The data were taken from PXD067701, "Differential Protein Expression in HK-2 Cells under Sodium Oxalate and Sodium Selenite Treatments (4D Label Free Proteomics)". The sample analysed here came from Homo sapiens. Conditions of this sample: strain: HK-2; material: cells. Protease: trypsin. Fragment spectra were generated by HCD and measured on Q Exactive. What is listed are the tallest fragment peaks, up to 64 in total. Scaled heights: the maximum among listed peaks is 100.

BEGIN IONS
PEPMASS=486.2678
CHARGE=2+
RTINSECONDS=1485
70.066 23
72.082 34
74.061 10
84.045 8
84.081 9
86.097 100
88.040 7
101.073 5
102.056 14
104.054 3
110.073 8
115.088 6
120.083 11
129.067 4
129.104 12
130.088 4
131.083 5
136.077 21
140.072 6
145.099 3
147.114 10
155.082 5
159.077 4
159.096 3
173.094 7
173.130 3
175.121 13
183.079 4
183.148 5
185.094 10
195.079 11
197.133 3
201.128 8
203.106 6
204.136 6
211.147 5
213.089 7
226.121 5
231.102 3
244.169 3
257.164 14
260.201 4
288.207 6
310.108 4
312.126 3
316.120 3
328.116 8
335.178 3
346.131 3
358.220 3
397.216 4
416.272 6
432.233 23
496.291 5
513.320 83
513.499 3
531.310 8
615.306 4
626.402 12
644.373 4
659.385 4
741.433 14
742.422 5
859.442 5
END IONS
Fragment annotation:
- y1 +R, 175.121
- y2 +I, 288.207
- y3 +Q, 416.272
- y4 +P, 513.320
- y4 2+, 257.164
- y5 +L, 626.402
- y6 +D, 741.433
- b2 +ET, 231.102
- b3 +D, 346.131
- y4-NH3, 496.291
- b2-H2O, 213.089
- b3-H2O, 328.116
- a1, 102.056
- a2, 203.106
- LP internal, 211.147
- PQ internal, 226.121
- imm(P), 70.066
- imm(T), 74.061
- imm(E-H2O), 84.045
- imm(L/I), 86.097
- imm(D), 88.040
- imm(Q), 101.073
Top hit: ETDLPQIR
Reliability: high, 98%
Monoisotopic mass: 970.5084 Da
Precursor mass error: +13.0 ppm
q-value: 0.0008
Protein: Sister chromatid cohesion protein PDS5 homolog A (PDS5A, Q29RF7)
Organism: Homo sapiens
Neutral mass: 970.521 Da
Termini: one end was not made by the enzyme
Stretches of unproven order: E1-T2